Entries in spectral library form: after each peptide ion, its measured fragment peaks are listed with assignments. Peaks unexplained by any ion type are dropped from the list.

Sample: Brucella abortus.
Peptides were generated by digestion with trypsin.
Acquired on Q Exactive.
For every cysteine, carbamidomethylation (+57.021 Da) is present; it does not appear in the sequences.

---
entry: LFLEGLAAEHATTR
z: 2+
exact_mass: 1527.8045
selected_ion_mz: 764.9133
masses: [120.0814, 175.1212, 233.1662, 261.1593, 300.1558, 374.2418, 448.2559, 513.7741, 585.3147, 708.3678, 714.3544, 785.3887, 856.4282, 969.5037, 1026.5364, 1155.5836, 1268.6595]
heights: [16, 9, 55, 64, 10, 10, 10, 14, 11, 10, 14, 58, 85, 13, 100, 62, 38]
label: ["Imm-F", "y1+", "a2+", "b2+", "int(LEG)", "b3+", "y4+", "y10++", "y5+", "y13++", "y6+", "y7+", "y8+", "y9+", "y10+", "y11+", "y12+"]
How sure: 0.99

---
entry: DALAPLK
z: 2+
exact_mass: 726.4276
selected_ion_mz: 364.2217
masses: [129.1028, 130.0865, 147.1130, 187.0717, 260.1986, 357.2513, 428.2883, 541.3742]
heights: [56, 41, 55, 24, 9, 100, 45, 31]
label: ["y1-H2O+", "y1-NH3+", "y1+", "b2+", "y2+", "y3+", "y4+", "y5+"]
How sure: 0.99

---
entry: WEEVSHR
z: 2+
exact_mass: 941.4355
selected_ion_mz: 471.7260
masses: [158.0925, 159.0909, 175.1201, 316.1297, 399.2110, 463.2173, 498.2791, 609.3104, 627.3226, 738.3541, 756.3656]
heights: [12, 93, 81, 17, 37, 76, 42, 13, 100, 22, 81]
label: ["y1-NH3+", "Imm-W", "y1+", "b2+", "y3+", "precursor-NH3++", "y4+", "y5-H2O+", "y5+", "y6-H2O+", "y6+"]
How sure: 0.99

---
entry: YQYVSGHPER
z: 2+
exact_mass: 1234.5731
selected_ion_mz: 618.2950
masses: [136.0762, 175.1197, 264.1354, 275.1037, 292.1297, 341.6702, 384.1905, 401.2156, 455.1927, 472.7350, 527.7596, 528.2518, 538.2743, 595.2927, 682.3279, 781.3970, 944.4614, 1055.5002]
heights: [80, 17, 2, 14, 56, 2, 2, 21, 14, 2, 5, 11, 6, 13, 58, 42, 100, 6]
label: ["Imm-Y", "y1+", "a2+", "b2-NH3+", "b2+", "y6++", "y3-NH3+", "y3+", "b3+", "y8++", "y9-H2O++", "y9-NH3++", "y4+", "y5+", "y6+", "y7+", "y8+", "y9-NH3+"]
How sure: 0.99

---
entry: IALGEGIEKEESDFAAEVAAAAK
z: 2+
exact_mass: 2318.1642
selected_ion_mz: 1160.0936
masses: [129.1027, 147.1129, 185.1293, 218.1500, 289.1875, 300.1556, 360.2257, 371.1902, 431.2632, 513.2994, 530.3300, 541.3035, 654.3852, 730.4183, 783.4208, 801.4559, 830.9013, 895.4297, 895.9328, 918.4526, 948.5216, 1011.4922, 1068.0186, 1150.5673, 1169.6028, 1279.6196, 1371.6733, 1408.6519, 1536.7587, 1665.7910, 1666.8016, 1789.8619, 1835.8850]
heights: [23, 16, 22, 45, 62, 19, 74, 19, 100, 16, 28, 46, 20, 18, 17, 18, 28, 23, 46, 17, 42, 27, 27, 61, 44, 26, 19, 61, 57, 47, 53, 22, 20]
label: ["y1-H2O+", "y1+", "b2+", "y2+", "y3+", "int(LGE)", "y4+", "int(ALGE)", "y5+", "y6-NH3+", "y6+", "b6+", "b7+", "y8+", "b8+", "y9+", "b16++", "b17++", "b17++ iso1", "y18++", "y10+", "y20++", "y21++", "y12+", "b11+", "y13+", "b13+", "y14+", "y15+", "y16+", "y16+ iso1", "b17+", "y18+"]
How sure: 0.99

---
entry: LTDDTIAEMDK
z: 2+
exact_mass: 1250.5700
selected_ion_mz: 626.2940
masses: [129.1028, 147.1132, 187.1446, 197.1290, 215.1398, 217.0824, 262.1402, 312.1580, 332.1088, 393.1808, 427.1834, 445.1907, 504.2087, 522.2226, 528.2308, 593.2613, 706.3469, 807.3928, 922.4202, 1019.4353, 1037.4482, 1138.4977]
heights: [8, 10, 70, 10, 36, 11, 18, 11, 19, 38, 11, 10, 9, 26, 10, 63, 29, 34, 33, 8, 100, 53]
label: ["y1-H2O+", "y1+", "a2+", "b2-H2O+", "b2+", "int(TD)", "y2+", "b3-H2O+", "int(TDD)", "y3+", "b4-H2O+", "b4+", "y4-H2O+", "y4+", "b5-H2O+", "y5+", "y6+", "y7+", "y8+", "y9-H2O+", "y9+", "y10+"]
How sure: 0.99